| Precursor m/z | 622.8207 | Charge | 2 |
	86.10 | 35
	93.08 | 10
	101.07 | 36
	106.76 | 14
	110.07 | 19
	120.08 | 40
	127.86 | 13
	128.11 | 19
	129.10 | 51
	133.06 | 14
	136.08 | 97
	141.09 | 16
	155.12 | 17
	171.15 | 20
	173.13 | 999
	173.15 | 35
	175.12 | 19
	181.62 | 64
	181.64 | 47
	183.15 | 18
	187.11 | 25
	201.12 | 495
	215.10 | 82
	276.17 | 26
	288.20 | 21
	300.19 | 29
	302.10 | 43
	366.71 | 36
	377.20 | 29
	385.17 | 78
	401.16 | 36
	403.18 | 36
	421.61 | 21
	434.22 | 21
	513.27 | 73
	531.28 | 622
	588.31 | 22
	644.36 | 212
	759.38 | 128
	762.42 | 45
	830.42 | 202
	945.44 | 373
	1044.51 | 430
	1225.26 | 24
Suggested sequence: TVVDADLPGTEK - 0.99
Mods: none; Formula: C53H89N13O21; Monoisotopic mass: 1243.6296 Da; Precursor error: -2.2 ppm; Bond coverage: 8 of 11; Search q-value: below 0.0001; Residues whose order the peaks leave open: T1-V2, T10-K12
Fragment assignments:
	86.10 | 35 imm. L/I
	93.08 | 10 none
	101.07 | 36 none
	106.76 | 14 none
	110.07 | 19 none
	120.08 | 40 none
	127.86 | 13 none
	128.11 | 19 none
	129.10 | 51 y1-H2O
	133.06 | 14 none
	136.08 | 97 none
	141.09 | 16 none
	155.12 | 17 none
	171.15 | 20 none
	173.13 | 999 a2
	173.15 | 35 none
	175.12 | 19 none
	181.62 | 64 none
	181.64 | 47 none
	183.15 | 18 none
	187.11 | 25 int(VD-CO)
	201.12 | 495 b2
	215.10 | 82 int(VD)
	276.17 | 26 none
	288.20 | 21 none
	300.19 | 29 b3
	302.10 | 43 int(DAD)
	366.71 | 36 none
	377.20 | 29 y3
	385.17 | 78 int(PGTE)
	401.16 | 36 int(VDAD)
	403.18 | 36 none
	421.61 | 21 none
	434.22 | 21 y4
	513.27 | 73 y5-H2O
	531.28 | 622 y5
	588.31 | 22 none
	644.36 | 212 y6
	759.38 | 128 y7
	762.42 | 45 none
	830.42 | 202 y8
	945.44 | 373 y9
	1044.51 | 430 y10
	1225.26 | 24 none

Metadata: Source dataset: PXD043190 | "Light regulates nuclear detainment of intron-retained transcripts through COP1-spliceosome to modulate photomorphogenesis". The origin of the sample is Arabidopsis thaliana. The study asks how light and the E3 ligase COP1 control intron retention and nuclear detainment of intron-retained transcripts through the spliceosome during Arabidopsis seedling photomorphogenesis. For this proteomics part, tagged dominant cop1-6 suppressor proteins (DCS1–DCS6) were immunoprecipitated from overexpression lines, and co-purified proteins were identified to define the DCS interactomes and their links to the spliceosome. The sample: genotype: DCS2 overexpression (YFP tag); treatment: immunoprecipitation bait DCS2 (YFP tag). The sample was digested using trypsin. Instrument: Orbitrap Fusion; fragmentation: HCD.